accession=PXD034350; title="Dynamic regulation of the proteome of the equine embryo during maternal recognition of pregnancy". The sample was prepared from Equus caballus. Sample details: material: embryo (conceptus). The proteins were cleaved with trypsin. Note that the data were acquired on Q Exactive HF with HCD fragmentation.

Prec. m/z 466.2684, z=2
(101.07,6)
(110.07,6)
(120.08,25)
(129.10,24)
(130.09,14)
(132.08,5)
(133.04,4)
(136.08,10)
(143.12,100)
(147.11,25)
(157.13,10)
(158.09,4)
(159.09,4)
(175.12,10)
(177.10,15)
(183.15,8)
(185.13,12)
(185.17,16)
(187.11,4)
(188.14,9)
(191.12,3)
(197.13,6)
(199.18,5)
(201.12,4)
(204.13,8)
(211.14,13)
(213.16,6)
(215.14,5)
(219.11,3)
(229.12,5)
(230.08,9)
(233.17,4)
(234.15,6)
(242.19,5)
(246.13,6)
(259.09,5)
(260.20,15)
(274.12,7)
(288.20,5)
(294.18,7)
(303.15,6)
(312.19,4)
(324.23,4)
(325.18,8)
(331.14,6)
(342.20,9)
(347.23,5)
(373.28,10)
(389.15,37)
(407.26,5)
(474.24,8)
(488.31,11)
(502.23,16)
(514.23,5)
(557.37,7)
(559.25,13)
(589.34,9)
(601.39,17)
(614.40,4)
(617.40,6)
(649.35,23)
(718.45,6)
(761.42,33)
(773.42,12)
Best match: [+57.0215]-IC[+57.0215]LDILK
Certainty: 0.90
Mass error: +1.5 ppm | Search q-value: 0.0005 | Residues whose order the peaks leave open: none
Labelled peaks: y1-H2O = 129.10 | y1-NH3 = 130.09 | immonium C(cam) = 133.04 | a1 = 143.12 | y1 = 147.11 | y2-H2O = 242.19 | y2 = 260.20 | a2 = 303.15 | b2 = 331.14 | internal LDI = 342.20 | y3 = 373.28 | internal C[+57.0215]LD = 389.15 | y4 = 488.31 | internal C[+57.0215]LDI = 502.23 | b4 = 559.25 | y5 = 601.39 | y6 = 761.42